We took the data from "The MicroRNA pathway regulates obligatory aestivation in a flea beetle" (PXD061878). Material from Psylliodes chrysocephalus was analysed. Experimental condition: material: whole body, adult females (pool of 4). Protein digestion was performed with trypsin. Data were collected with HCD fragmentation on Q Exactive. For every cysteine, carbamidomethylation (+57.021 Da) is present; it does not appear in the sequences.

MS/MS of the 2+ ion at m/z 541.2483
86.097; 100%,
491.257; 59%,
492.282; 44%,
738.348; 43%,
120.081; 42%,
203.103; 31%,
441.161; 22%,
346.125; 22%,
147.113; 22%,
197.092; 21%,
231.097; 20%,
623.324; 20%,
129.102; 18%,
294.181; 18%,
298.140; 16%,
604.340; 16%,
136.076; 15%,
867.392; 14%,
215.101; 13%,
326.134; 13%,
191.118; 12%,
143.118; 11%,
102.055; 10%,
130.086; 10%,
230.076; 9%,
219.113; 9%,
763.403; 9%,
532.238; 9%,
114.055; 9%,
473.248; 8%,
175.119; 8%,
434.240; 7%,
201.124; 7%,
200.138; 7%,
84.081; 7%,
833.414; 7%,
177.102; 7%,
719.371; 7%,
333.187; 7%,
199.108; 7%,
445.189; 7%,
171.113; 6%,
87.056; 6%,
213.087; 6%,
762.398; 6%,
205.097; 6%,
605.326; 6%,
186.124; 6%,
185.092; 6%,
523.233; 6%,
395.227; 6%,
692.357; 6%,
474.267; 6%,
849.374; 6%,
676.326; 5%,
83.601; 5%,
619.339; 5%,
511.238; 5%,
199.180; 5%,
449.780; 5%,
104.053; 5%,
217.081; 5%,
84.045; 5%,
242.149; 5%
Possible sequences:
#1 (+42.01)-ATEDMPTFK | almost certain, 99%
Modifications: acetylation on the N-terminus | Elemental formula: C47H72N10O17S | Calculated mass: 1080.4798 Da | Bond coverage: 8 of 8 | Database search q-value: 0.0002 | Protein match: GTP-binding nuclear protein (PSYICH_LOCUS1538, A0A9P0G8L5) | Protein positions: 2-10 | Protein's organism: Psylliodes chrysocephalus | Residues whose order the peaks leave open: none
Ions assigned:
- 84.045: E-18 immonium
- 84.081: K-17 immonium
- 102.055: E immonium
- 104.053: M immonium
- 114.055: b1
- 120.081: F immonium
- 129.102: y1-18
- 130.086: y1-17
- 147.113: y1
- 197.092: b2-18
- 215.101: b2
- 294.181: y2
- 326.134: b3-18
- 346.125: internal TED
- 395.227: y3
- 441.161: b4-18
- 474.267: y4-18
- 492.282: y4
- 532.238: p-18^2
- 623.324: y5
- 738.348: y6
- 849.374: y7-18
- 867.392: y7